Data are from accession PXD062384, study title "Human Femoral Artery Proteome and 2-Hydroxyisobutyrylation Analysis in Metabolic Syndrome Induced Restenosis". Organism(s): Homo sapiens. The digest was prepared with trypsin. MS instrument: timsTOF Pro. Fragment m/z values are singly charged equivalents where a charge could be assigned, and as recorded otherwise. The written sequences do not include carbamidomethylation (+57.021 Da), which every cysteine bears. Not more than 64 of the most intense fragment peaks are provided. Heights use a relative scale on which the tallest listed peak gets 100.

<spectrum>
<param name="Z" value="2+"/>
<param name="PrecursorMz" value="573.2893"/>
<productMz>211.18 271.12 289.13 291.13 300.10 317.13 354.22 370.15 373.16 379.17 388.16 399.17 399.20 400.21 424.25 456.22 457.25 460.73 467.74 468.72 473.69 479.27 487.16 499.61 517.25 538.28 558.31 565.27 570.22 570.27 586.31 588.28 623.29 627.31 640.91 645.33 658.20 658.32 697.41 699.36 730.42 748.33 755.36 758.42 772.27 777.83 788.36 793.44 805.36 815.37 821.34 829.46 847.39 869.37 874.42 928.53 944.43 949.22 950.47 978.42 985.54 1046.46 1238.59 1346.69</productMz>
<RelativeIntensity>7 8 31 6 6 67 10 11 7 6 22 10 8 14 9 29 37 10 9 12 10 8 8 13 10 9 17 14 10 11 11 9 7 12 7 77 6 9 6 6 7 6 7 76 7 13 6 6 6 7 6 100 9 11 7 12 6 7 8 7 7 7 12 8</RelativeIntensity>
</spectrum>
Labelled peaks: {"y5": 457.25, "y6 +T": 558.31, "y7 +S": 645.33, "y8 +L": 758.42, "y9 +A": 829.46, "y10 +V": 928.53, "y11 +G": 985.54, "b3 +CGV": 317.13, "b4 +A": 388.16, "b6 +LS": 588.28, "b4-H2O": 370.15, "b6-H2O": 570.27, "a3": 289.13}
Putative IDs:
#1 CGVALSTPGGAR (near certain)
Modifications: only the fixed ones; Elemental formula: C46H80N16O16S; Calculated mass: 1144.5659 Da; Share of listed intensity explained: 51%; Backbone bonds with an ion: 7 of 11; Protein match: Scavenger receptor cysteine-rich type 1 protein M130 (CD163, Q86VB7); Taxon: Homo sapiens; Observed mass: 1144.564 Da; Order not shown by the fragments: P8-R12